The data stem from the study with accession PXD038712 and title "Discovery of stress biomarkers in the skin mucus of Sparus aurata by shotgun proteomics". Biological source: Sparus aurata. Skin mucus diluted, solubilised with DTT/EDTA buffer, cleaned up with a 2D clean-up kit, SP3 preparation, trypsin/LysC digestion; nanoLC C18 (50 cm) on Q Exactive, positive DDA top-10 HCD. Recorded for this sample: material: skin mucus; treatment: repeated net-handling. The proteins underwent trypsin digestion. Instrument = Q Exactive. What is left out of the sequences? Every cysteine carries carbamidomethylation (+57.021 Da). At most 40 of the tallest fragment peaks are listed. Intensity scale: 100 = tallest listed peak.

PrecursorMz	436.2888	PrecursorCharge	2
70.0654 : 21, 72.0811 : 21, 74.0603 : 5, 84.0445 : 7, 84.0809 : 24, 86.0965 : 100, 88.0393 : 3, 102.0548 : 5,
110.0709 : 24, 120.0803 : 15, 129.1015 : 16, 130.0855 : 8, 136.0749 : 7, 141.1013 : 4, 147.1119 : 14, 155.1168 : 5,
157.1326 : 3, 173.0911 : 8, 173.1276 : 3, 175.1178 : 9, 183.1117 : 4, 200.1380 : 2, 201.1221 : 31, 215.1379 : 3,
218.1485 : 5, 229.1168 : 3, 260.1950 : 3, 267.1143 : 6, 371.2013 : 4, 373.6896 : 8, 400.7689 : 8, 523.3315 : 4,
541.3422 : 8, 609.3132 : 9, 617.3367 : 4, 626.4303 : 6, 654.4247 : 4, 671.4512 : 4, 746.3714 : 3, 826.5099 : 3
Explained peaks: {"147.1119": "y(1) +K", "218.1485": "y(2) +A", "541.3422": "b(5)", "654.4247": "b(6) +I", "129.1015": "y(1)-H2O", "130.0855": "y(1)-NH3", "200.1380": "y(2)-H2O", "201.1221": "y(2)-NH3", "523.3315": "b(5)-H2O", "626.4303": "a(6)", "215.1379": "internal LT", "74.0603": "imm(T)", "84.0809": "imm(K-NH3)", "86.0965": "imm(L/I)"}
Best hit: GLRLTIAK
Chance of being right: 0.90
Lower-ranked matches: none found
Theoretical neutral mass: 870.5651 Da
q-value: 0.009
Species: Sparus aurata